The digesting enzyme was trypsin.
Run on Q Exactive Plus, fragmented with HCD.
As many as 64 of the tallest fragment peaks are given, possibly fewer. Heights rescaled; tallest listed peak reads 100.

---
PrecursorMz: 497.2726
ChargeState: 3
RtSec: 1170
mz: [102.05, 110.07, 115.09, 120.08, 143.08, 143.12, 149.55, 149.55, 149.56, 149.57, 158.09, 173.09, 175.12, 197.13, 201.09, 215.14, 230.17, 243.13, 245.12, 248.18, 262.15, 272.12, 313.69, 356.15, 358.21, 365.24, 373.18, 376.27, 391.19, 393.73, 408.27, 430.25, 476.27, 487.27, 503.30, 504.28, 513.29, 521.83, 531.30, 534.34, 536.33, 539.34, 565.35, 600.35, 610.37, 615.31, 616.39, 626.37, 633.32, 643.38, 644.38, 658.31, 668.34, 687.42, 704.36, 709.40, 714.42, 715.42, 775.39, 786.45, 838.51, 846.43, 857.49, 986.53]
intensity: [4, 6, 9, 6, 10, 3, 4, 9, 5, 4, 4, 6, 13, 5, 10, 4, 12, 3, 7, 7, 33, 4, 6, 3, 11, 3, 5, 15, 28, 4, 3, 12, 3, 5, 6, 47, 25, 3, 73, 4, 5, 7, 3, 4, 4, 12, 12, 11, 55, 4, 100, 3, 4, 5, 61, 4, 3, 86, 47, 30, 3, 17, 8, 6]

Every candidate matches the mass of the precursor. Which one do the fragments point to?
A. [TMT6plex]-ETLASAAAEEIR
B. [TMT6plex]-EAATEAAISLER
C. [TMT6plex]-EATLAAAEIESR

[TMT6plex]-EATLAAAEIESR, option C.

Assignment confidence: 0.99
Explained peaks:
immonium E	102.05
int AA-CO	115.09
int AA	143.08
y(1)-NH3	158.09
int AT	173.09
y(1)	175.12
int TL-H2O	197.13
int AE	201.09
int TL	215.14
cleaved tag	230.17
int EI	243.13
y(2)-NH3	245.12
y(2)	262.15
int AAE	272.12
y(3)-H2O	373.18
y(3)	391.19
b(2)	430.25
a(3)	503.30
y(4)	504.28
b(3)-H2O	513.29
b(3)	531.30
y(5)-H2O	615.31
a(4)	616.39
b(4)-H2O	626.37
y(5)	633.32
b(4)	644.38
a(5)	687.42
y(6)	704.36
b(5)	715.42
y(7)	775.39
b(6)	786.45
y(8)	846.43
b(7)	857.49
b(8)	986.53